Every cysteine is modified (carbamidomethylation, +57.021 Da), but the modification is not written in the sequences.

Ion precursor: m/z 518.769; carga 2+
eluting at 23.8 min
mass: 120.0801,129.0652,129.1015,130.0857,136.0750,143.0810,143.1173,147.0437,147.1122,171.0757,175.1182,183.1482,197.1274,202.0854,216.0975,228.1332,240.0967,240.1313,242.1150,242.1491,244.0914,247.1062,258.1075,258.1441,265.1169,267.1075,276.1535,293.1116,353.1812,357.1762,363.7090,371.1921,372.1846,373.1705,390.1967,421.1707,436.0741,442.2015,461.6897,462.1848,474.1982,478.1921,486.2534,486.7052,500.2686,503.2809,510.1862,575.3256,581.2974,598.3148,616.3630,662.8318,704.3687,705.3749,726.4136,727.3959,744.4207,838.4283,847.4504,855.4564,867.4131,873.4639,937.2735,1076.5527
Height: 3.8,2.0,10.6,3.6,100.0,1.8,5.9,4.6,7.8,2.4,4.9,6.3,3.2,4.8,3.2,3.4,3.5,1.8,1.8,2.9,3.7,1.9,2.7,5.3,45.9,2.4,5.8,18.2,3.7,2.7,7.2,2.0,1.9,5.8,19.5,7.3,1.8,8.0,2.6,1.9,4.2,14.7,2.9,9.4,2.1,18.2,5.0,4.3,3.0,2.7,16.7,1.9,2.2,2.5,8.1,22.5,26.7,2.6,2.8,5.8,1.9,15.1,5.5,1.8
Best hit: YEQLLNEK (prob. 99%)
Modifications: none
Chemical formula: C46H73N11O16
Share of listed intensity explained: 75%
Bond coverage: 7 of 7
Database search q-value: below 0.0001
Observed mass: 1035.523 Da
Order not shown by the fragments: none
Peak annotations: 129.1015 y1-H2O, 130.0857 y1-NH3, 136.0750 Imm-Y, 147.1122 y1, 216.0975 internal-NE-CO, 228.1332 internal-LN, 240.0967 internal-EQ-H2O, 242.1491 internal-QL, 244.0914 internal-NE, 258.1075 internal-EQ, 258.1441 y2-H2O, 265.1169 a2, 276.1535 y2, 293.1116 b2, 353.1812 internal-EQL-H2O, 357.1762 internal-LNE, 363.7090 y6-H2O^2, 371.1921 internal-EQL, 372.1846 y3-H2O, 373.1705 y3-NH3, 390.1967 y3, 421.1707 b3, 486.2534 y4-NH3, 503.2809 y4, 616.3630 y5, 726.4136 y6-H2O, 727.3959 y6-NH3, 744.4207 y6, 855.4564 y7-H2O, 873.4639 y7

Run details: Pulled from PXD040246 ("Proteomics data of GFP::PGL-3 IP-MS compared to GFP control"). The sample was obtained from Caenorhabditis elegans. Peptides were produced with trypsin as the protease. Instrument: Orbitrap Exploris 480, HCD.